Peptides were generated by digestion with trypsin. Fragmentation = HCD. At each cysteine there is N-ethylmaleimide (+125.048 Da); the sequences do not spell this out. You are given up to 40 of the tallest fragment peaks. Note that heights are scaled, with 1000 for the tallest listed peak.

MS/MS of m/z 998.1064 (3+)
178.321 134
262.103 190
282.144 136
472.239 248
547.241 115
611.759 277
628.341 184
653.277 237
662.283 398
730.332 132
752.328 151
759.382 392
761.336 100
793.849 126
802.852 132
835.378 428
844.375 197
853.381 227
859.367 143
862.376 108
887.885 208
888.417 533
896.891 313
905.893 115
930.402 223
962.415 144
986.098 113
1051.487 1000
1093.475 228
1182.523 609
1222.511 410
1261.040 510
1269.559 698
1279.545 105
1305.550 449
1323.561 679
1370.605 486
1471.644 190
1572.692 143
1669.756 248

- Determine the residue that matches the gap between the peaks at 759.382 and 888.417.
  Between the peaks lies a gap of 129.035, matching glutamate (E), for which the residue mass is 129.043.

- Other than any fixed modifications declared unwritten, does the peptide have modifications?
  No, none to report.

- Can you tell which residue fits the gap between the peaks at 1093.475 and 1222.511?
  Observed difference: 129.036. Matching residue: glutamate (E). Residue mass: 129.043.

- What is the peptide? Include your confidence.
  VDSPHGHEAYETPTTTSMYEMRPINE
Chance of being right: 0.99

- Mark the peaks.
  262.103 -> y2, 472.239 -> y4, 547.241 -> b10^2+, 611.759 -> b11^2+, 628.341 -> y5, 653.277 -> b12-H2O^2+, 662.283 -> b12^2+, 730.332 -> b7, 752.328 -> b14-H2O^2+, 759.382 -> y6, 761.336 -> b14^2+, 802.852 -> b15-H2O^2+, 835.378 -> y14^2+, 853.381 -> b16-H2O^2+, 859.367 -> b8, 862.376 -> b16^2+, 888.417 -> y7, 896.891 -> b17-H2O^2+, 905.893 -> b17^2+, 930.402 -> b9, 962.415 -> b18-H2O^2+, 1051.487 -> y8, 1093.475 -> b10, 1182.523 -> y9, 1222.511 -> b11, 1261.040 -> b22^2+, 1269.559 -> y10, 1305.550 -> b12-H2O, 1323.561 -> b12, 1370.605 -> y11, 1471.644 -> y12, 1572.692 -> y13, 1669.756 -> y14

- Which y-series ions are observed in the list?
  y2, y4, y5, y6, y7, y8, y9, y10, y11, y12, y13 and y14.

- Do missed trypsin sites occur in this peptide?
  No, none.